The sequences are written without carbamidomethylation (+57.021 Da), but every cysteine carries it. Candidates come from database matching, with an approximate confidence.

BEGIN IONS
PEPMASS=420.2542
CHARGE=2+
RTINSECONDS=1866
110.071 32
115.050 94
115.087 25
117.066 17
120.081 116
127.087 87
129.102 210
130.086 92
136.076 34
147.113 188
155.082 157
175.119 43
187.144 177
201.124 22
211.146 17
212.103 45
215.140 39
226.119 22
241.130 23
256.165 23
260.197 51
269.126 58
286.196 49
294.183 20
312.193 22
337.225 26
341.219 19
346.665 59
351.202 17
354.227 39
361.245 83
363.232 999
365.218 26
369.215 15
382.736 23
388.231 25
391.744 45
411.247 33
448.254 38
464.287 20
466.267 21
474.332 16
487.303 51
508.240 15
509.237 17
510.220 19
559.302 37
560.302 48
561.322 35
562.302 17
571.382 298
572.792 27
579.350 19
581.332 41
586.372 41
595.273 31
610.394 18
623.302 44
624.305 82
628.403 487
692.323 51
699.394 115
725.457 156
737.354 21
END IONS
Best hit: GGPGPLTLK
Match probability: 0.99
Theoretical neutral mass: 838.4913 Da; Explained intensity: 75%; Cleavages seen: 8 of 8; Protein match: Zyxin (Zyx, Q62523); Organism: Mus musculus; Neutral mass: 838.494 Da
Fragment annotation: b2 (115.050), int. GP-CO (127.087), y1-H2O (129.102), y1-NH3 (130.086), y1 (147.113), int. GP (155.082), int. LT-CO (187.144), int. PL (211.146), b3 (212.103), int. LT (215.140), a4 (241.130), y2 (260.197), b4 (269.126), y5(2+) (286.196), int. PLT-H2O (294.183), int. PLT (312.193), y7-H2O(2+) (354.227), y3 (361.245), y7(2+) (363.232), int. PGPL (365.218), int. GPLT (369.215), y8-H2O(2+) (382.736), y8(2+) (391.744), precursor-H2O(2+) (411.247), int. PGPLT (466.267), y4 (474.332), b7-H2O (562.302), y5 (571.382), int. PGPLTL (579.350), y6-H2O (610.394), y6 (628.403), y7 (725.457)

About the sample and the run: This one is from Mus musculus. Recorded for this sample: material: primary myoblasts; genotype: floxed control (Tnf flox); time: 2 days differentiation; extract: cytoplasmic protein fraction. Digestion of the proteins employed trypsin. Fragmentation by HCD; spectra measured on Orbitrap Exploris 480.